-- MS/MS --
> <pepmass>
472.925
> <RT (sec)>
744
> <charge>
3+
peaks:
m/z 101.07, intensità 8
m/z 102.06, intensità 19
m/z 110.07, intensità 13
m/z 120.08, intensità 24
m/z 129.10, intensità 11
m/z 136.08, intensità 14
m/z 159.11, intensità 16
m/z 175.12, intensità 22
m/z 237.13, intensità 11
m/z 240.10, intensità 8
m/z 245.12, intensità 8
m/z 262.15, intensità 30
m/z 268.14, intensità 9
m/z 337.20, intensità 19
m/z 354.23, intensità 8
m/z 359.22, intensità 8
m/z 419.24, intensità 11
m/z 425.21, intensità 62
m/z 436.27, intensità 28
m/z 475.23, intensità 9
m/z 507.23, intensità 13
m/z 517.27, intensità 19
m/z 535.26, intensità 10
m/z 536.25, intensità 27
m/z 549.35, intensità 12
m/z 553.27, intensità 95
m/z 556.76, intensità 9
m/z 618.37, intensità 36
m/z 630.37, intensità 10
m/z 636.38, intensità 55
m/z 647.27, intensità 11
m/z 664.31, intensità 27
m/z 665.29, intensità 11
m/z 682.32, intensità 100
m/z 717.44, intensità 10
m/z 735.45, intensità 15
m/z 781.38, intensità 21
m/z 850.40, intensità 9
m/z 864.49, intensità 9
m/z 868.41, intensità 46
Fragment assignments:
175.12 → y1 +R
262.15 → y2 +S
425.21 → y3 +Y
553.27 → y4 +Q
682.32 → y5 +E
781.38 → y6 +V
868.41 → y7 +S
337.20 → b3 +KAH
436.27 → b4 +V
549.35 → b5 +L
636.38 → b6 +S
735.45 → b7 +V
864.49 → b8 +E
245.12 → y2-NH3
535.26 → y4-H2O
536.25 → y4-NH3
268.14 → y4-H2O^2
664.31 → y5-H2O
665.29 → y5-NH3
850.40 → y7-H2O
419.24 → b4-NH3
618.37 → b6-H2O
717.44 → b7-H2O
359.22 → b7-H2O^2
237.13 → int(HV)
102.06 → imm E
110.07 → imm H
136.08 → imm Y
Best match: KAHVLSVEQYSR
Confidence: 0.99
Mods: none | Monoisotopic mass: 1415.7521 Da | Bonds covered: 9 of 11 | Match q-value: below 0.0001 | Taxon: Sordaria macrospora | Stretches of unproven order: K1-H3

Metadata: Sample species: Sordaria macrospora. enzyme=trypsin.